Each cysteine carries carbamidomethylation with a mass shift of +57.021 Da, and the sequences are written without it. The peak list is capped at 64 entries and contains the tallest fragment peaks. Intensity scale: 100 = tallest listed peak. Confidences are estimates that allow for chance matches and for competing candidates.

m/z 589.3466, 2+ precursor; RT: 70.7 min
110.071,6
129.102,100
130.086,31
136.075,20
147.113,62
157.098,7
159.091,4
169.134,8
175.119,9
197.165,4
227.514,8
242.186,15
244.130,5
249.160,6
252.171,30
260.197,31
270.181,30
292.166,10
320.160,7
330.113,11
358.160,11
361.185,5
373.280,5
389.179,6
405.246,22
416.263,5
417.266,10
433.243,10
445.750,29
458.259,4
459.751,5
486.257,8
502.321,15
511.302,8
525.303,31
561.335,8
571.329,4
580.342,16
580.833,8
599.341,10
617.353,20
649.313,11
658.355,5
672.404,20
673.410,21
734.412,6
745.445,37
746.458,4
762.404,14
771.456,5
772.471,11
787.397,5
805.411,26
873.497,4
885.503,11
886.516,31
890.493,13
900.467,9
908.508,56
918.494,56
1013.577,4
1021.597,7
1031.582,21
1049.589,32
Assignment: [Formyl]-KLYKDEIIK
Confidence: likely, 80%
Close rivals: K[Formyl]LYKDEIIK (long shot, 5%)
From protein: Dihydrolipoyllysine-residue succinyltransferase component of 2-oxoglutarate dehydrogenase complex, mitochondrial (KGD2, P19262)
Taxon: Saccharomyces cerevisiae
Neutral mass: 1176.679 Da
Annotation, assuming the first:
110.071,6 ?
129.102,100 a1
130.086,31 y1-NH3
136.075,20 imm Y
147.113,62 y1
157.098,7 b1
159.091,4 ?
169.134,8 ?
175.119,9 ?
197.165,4 ?
227.514,8 ?
242.186,15 a2
244.130,5 int. KD
249.160,6 ?
252.171,30 b2-H2O
260.197,31 y2
270.181,30 b2
292.166,10 int. YK
320.160,7 ?
330.113,11 ?
358.160,11 int. DEI
361.185,5 ?
373.280,5 y3
389.179,6 ?
405.246,22 a3
416.263,5 ?
417.266,10 ?
433.243,10 b3
445.750,29 y7-H2O 2+
458.259,4 ?
459.751,5 b7 2+
486.257,8 int. KDEI
502.321,15 y4
511.302,8 y8 2+
525.303,31 ?
561.335,8 b4
571.329,4 ?
580.342,16 prec-H2O 2+
580.833,8 prec-NH3 2+
599.341,10 y5-H2O
617.353,20 y5
649.313,11 ?
658.355,5 b5-H2O
672.404,20 ?
673.410,21 ?
734.412,6 ?
745.445,37 y6
746.458,4 ?
762.404,14 ?
771.456,5 ?
772.471,11 ?
787.397,5 b6-H2O
805.411,26 b6
873.497,4 ?
885.503,11 ?
886.516,31 ?
890.493,13 y7-H2O
900.467,9 ?
908.508,56 y7
918.494,56 b7
1013.577,4 b8-H2O
1021.597,7 y8
1031.582,21 b8
1049.589,32 ?

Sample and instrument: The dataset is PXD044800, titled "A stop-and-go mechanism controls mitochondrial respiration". The sample under study is from Saccharomyces cerevisiae. Experimental condition: material: mitochondria. Proteins were digested with trypsin. Spectra from Orbitrap Exploris 480.